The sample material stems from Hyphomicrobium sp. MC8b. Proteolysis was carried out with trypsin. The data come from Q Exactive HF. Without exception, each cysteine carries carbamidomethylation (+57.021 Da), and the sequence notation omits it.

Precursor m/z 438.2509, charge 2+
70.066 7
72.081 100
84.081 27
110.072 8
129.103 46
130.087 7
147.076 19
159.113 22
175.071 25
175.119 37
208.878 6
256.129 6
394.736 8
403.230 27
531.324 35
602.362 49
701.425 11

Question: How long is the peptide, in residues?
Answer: Peptide length = 8 residues.

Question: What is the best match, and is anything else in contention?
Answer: SSVAKVER (confidence 0.99)

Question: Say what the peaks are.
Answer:
- immonium V, 72.081
- immonium K-NH3, 84.081
- a2, 147.076
- b2, 175.071
- y1, 175.119
- b3-H2O, 256.129
- y7++, 394.736
- y3, 403.230
- y4, 531.324
- y5, 602.362
- y6, 701.425

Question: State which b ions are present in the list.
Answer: b2.

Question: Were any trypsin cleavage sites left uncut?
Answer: Cleavage was missed after K5, for a total of 1.

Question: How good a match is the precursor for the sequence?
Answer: m/z calculated: 438.2509. Resulting error: 0.0 ppm.